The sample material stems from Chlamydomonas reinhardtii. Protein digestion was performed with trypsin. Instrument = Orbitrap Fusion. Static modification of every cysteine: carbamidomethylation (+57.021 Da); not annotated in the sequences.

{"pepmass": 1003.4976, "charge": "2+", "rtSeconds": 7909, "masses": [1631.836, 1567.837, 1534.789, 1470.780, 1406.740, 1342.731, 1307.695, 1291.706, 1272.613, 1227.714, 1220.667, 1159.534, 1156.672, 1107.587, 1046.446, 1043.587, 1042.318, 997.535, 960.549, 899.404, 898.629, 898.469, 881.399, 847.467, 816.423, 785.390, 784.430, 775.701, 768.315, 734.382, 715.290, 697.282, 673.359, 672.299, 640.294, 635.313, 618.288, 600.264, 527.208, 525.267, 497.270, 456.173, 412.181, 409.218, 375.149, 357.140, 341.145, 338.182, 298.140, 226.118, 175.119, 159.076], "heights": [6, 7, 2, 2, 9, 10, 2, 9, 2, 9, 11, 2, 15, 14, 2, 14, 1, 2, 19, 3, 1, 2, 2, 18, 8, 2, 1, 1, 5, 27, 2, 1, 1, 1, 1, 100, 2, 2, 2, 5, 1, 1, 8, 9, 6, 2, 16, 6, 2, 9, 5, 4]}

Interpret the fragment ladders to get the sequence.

With m/z 1003.4976 and charge 2+, the precursor has a neutral mass of 2004.981 Da.

The y-ion series, read from the C-terminus, with a start of 19.018 (water plus a proton):
y1 175.119: +156.101 = R
y2 338.182: +163.063 = Y
y3 409.218: +71.036 = A
y5 635.313: +226.095 = a gap (could be E + P, in either order)
y6 734.382: +99.069 = V
y7 847.467: +113.085 = L/I
y8 960.549: +113.082 = L/I
y9 1107.587: +147.038 = M(+15.99)
y10 1220.667: +113.080 = L/I
y11 1291.706: +71.039 = A
y12 1406.740: +115.034 = D
y13 1534.789: +128.049 = Q
y14 1631.836: +97.047 = P
Beyond the last y ion, up to the whole peptide (MH+): 374.15 = residues not identified by this step

b fragments, read from the N-terminus, starting with one proton (1.007):
b2 159.076: +158.069 = a gap (could be A + S, or G + T, in either order)
b4 375.149: +216.073 = a gap (could be D + T, or E + S, in either order)
b6 600.264: +225.115 = a gap (could be P + Q, in either order)
b7 715.290: +115.026 = D
b9 899.404: +184.114 = a gap (could be A + L/I, in either order)
b10 1046.446: +147.042 = M(+15.99)
b11 1159.534: +113.088 = L/I
b12 1272.613: +113.079 = L/I

That gives [158.069 Da][216.073 Da]PQDALM[Oxidation]LLV[226.095 Da]AYR; these steps do not settle the rest. Each L may be isoleucine.

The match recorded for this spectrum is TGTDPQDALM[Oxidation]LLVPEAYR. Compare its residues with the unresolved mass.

158.069: TG, 158.069 by calculation
216.073: TD, 216.075 by calculation
226.095: PE, 226.095 by calculation
Its calculated mass is 2004.983 Da, and the precursor gives 2004.981.

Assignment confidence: firm
Fragment matches:
  635.313 y5
  734.382 y6
  960.549 y8
  847.467 y7
  341.145 internal-DPQ
  1156.672 y10-CH4SO
  1107.587 y9
  1043.587 y9-CH4SO
  1220.667 y10
  1342.731 y12-CH4SO
  1291.706 y11
  409.218 y3
  1227.714 y11-CH4SO
  1406.740 y12
  226.118 internal-PQ
  816.423 y14++
  412.181 internal-PQDA
  1567.837 y14-CH4SO
  1631.836 y14
  375.149 b4
  338.182 y2
  525.267 internal-PQDAL
  175.119 y1
  768.315 b8-H2O
  159.076 b2
  899.404 b9
  357.140 b4-H2O
  1159.534 b11
  618.288 y5-NH3
  1272.613 b12
  1046.446 b10
  298.140 internal-PEA
  881.399 b9-H2O
  1534.789 y13
  600.264 b6
  715.290 b7
  672.299 internal-PQDALM[Oxidation]
  697.282 b7-H2O
  456.173 internal-DPQD
  784.430 y14-CH4SO++